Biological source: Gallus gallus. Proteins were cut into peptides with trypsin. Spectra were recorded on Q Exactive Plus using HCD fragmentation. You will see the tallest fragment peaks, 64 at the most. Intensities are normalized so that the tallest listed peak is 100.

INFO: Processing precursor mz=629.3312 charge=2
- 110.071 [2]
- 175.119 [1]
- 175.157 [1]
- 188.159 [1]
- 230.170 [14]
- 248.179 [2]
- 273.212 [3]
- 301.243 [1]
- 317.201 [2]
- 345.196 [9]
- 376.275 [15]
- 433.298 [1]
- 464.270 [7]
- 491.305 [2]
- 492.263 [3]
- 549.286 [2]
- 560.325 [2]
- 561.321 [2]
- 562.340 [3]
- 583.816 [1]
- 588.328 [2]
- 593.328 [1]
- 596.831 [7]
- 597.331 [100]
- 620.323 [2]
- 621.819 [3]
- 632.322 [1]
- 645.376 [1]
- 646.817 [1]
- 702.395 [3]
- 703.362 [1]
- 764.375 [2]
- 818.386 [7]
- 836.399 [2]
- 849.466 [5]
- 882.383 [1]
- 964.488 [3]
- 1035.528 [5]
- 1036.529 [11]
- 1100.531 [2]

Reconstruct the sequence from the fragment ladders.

The precursor ion at m/z 629.3312 carries charge 2+, so its neutral mass is 1256.648 Da.

The y series goes from the C-terminus, and its starting value is water plus a proton (19.018):
y1 376.275: +357.257 = K(+229.16)
y2 491.305: +115.030 = D
y3 562.340: +71.035 = A
The last y ion falls 695.32 short of MH+, which corresponds to a gap (residues unknown)

The b-ion series, read from the N-terminus, with a start of 1.007 (one proton):
b1 345.196: +344.189 = D with the terminal +229.16
b2 492.263: +147.067 = F
b3 549.286: +57.023 = G
b? 882.383: +333.097 = possibly M(+15.99) + W
(MH+ - H2O) less the final b ion: 357.26 = K(+229.16)

Between the cleavages of b 549.286 and y 562.340, by the precursor mass: 147.04 = M(+15.99)

Record: peptide (tmt)-DFGM(ox)ADK(tmt), matched; mass 1256.648 Da, calculated.

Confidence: confident, 99%
Annotation:
| m/z | ion |
|---|---|
| 230.17 | cleaved tag |
| 317.20 | a1 |
| 345.20 | b1 |
| 376.28 | y1 |
| 464.27 | a2 |
| 491.31 | y2 |
| 492.26 | b2 |
| 549.29 | b3 |
| 562.34 | y3 |
| 597.33 | prec-CH4SO^2 |
| 620.32 | prec-H2O^2 |
| 632.32 | b4-CH4SO |
| 645.38 | y4-CH4SO |
| 702.40 | y5-CH4SO |
| 703.36 | b5-CH4SO |
| 818.39 | b6-CH4SO |
| 849.47 | y6-CH4SO |
| 882.38 | b6 |